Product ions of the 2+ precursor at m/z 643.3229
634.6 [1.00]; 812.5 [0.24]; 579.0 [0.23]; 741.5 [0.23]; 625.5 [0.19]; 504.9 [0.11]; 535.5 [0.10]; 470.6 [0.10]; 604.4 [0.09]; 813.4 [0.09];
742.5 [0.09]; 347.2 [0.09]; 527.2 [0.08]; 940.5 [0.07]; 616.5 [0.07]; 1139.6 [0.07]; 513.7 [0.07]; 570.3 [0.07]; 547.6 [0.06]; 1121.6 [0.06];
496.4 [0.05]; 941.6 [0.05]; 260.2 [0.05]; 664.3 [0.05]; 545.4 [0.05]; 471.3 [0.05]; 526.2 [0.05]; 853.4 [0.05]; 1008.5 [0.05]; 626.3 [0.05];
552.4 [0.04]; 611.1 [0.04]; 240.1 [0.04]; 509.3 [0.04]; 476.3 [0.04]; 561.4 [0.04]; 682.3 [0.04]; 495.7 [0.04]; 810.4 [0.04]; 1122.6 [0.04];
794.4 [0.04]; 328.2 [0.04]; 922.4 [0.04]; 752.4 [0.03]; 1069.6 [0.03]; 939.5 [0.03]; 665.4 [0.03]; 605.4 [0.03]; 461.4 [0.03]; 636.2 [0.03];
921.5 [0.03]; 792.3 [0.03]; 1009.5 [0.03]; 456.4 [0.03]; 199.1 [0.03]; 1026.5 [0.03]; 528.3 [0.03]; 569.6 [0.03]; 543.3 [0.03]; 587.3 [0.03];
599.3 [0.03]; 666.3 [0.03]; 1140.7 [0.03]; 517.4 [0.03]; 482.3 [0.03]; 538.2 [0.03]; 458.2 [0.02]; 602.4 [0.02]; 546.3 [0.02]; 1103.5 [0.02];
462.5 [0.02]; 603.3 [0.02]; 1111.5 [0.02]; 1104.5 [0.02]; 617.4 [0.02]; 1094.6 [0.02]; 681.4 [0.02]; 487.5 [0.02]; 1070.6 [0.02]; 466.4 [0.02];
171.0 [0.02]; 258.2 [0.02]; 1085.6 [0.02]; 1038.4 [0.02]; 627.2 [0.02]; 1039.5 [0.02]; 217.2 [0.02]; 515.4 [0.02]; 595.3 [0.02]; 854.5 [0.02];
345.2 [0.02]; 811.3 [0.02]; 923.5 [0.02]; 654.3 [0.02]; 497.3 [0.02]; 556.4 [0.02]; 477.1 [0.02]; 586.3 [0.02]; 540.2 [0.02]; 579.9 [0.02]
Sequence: ESEKAHQESLK, confident, 99%
PTMs: none | Molecular formula: C53H88N16O21 | Theoretical neutral mass: 1284.6310 Da | Error: +0.2 ppm | Bonds covered: 9 of 10 | Order not shown by the fragments: L10-K11
Labelled peaks:
b2-H2O: 199.1
y2: 260.2
b3-H2O: 328.2
y3: 347.2
y8(2+) or b8(2+): 470.6
y4: 476.3
b9-H2O(2+): 504.9
b5-H2O: 527.2
y9(2+): 535.5
b5: 545.4
b5 iso1: 546.3
y10(2+): 579.0
y5-H2O: 586.3
y5-NH3: 587.3
y5: 604.4
y5 iso1: 605.4
p-H2O(2+): 634.6
b6-H2O: 664.3
b6: 682.3
y6: 741.5
y6 iso1: 742.5
b7-H2O: 792.3
y7-H2O: 794.4
b7: 810.4
b7 iso1: 811.3
y7: 812.5
y7 iso1: 813.4
b8-H2O: 921.5
b8-NH3: 922.4
b8: 939.5
y8: 940.5
y8 iso1: 941.6
b9-H2O: 1008.5
b9: 1026.5
y9: 1069.6
y9 iso1: 1070.6
b10-H2O: 1121.6

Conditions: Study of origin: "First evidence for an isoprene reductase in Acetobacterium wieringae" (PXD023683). The sample: organism: enrichment culture (Acetobacterium wieringae and Comamonas sp.); material: cells; medium: H2/bicarbonate minimal medium; treatment: no isoprene; time: 10 days. The digesting enzyme was trypsin. Acquisition details: instrument Orbitrap Fusion Lumos, fragmentation HCD. Fragment masses are of low resolution, good to about 0.5 m/z.